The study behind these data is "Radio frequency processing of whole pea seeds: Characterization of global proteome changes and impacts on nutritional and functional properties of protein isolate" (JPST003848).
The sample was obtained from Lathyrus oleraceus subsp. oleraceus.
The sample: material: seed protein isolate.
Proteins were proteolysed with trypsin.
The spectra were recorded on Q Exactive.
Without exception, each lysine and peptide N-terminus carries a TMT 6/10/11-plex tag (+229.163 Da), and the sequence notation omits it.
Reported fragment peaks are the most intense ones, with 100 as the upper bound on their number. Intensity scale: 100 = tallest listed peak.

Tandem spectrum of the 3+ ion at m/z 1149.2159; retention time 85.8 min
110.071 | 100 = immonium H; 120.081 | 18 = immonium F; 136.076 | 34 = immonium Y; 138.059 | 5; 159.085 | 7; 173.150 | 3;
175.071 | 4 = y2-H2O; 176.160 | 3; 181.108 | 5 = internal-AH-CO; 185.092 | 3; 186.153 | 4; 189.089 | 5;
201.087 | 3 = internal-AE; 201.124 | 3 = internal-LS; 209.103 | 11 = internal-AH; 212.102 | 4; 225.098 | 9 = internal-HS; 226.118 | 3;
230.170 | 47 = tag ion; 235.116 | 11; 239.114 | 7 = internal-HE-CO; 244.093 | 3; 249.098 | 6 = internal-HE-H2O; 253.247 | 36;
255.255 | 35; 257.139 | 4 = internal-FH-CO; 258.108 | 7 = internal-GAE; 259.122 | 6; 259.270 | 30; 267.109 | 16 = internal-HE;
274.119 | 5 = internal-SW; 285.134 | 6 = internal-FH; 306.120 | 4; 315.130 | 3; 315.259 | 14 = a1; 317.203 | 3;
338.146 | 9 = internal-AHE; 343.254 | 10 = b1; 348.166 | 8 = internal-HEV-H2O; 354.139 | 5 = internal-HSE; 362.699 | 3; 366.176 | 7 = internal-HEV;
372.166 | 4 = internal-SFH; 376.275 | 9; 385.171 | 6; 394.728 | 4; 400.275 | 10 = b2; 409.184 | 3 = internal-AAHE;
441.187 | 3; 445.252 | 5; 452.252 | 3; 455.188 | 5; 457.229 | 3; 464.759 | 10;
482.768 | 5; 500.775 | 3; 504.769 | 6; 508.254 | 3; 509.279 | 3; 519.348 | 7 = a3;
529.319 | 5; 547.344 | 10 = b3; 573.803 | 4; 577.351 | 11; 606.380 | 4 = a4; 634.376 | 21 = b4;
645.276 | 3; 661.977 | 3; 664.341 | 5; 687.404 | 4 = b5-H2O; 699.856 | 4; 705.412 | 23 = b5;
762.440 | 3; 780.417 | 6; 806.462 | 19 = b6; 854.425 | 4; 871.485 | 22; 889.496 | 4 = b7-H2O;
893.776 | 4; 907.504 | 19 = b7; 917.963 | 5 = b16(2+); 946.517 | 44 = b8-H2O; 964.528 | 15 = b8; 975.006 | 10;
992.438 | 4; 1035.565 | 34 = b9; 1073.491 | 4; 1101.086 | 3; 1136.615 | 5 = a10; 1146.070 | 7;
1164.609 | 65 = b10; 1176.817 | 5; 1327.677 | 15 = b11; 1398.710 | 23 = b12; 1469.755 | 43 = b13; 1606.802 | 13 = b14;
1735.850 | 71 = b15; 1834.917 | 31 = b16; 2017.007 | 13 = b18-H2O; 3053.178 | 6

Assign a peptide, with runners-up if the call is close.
{"IGFSATTGAEYAAHEVLSWSFHSELSGTSSS": 0.99}

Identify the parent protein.
Lectin (LECA, P02867, Pisum sativum), residues 239 to 269; the same sequence is also encoded elsewhere (other genes: 1).

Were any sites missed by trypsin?
No missed cleavages.

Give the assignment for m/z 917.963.
m/z 917.963 is identified as b16(2+), representing the first 16 residues (IGFSATTGAEYAAHEV), charge 2+.